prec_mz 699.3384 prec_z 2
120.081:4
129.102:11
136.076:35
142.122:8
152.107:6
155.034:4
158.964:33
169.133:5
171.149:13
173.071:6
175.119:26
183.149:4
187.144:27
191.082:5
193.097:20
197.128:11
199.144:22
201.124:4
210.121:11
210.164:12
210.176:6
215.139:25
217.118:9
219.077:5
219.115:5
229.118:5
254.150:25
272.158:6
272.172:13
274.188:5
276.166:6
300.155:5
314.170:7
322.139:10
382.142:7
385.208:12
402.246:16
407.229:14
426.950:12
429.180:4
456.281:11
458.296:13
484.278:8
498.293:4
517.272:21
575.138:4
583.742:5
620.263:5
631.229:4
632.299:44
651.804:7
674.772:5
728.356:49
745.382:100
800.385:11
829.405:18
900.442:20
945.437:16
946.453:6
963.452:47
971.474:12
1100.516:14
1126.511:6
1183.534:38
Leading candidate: LTGYW[Dioxidation]LDDQVR
Probability correct: 90%
Not ruled out: none close
Modifications: dioxidation on W5
Theoretical neutral mass: 1396.6623 Da
Error: -0.0 ppm
Bonds covered: 9 of 10
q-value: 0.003
Protein match: Putative Copper resistance D domain protein (NCAV_1576, A0A2K5ASY5)
Taxon: Candidatus Nitrosocaldus
Stretches of unproven order: L1-T2
Ions assigned: [(136.076, "Y immonium"), (175.119, "y(1)"), (187.144, "a(2)"), (197.128, "b(2)-H2O"), (201.124, "LD-CO internal"), (215.139, "b(2)"), (229.118, "LD internal"), (254.150, "b(3)-H2O"), (272.158, "b(3)"), (274.188, "y(2)"), (322.139, "TGY internal"), (382.142, "YW[Dioxidation] internal"), (402.246, "y(3)"), (517.272, "y(4)"), (632.299, "y(5)"), (728.356, "y(6)-NH3"), (745.382, "y(6)"), (945.437, "y(7)-H2O"), (963.452, "y(7)"), (1126.511, "y(8)"), (1183.534, "y(9)")]

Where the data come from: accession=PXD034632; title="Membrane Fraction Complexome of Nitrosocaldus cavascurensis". The analysed material came from Candidatus Nitrosocaldus cavascurensis. Recorded for this sample: material: cell membrane fraction; medium: freshwater medium with 1 mM ammonium chloride and 1 mM pyruvate; setting: bioreactor batch culture at 68 °C, pH 7.0; extract: n-dodecyl-beta-D-maltoside solubilized membrane proteins, blue-native PAGE gel bands. Protease for the digest: trypsin. Instrument | Q Exactive HF. Charge deconvolution was applied to those fragments whose charge was readable.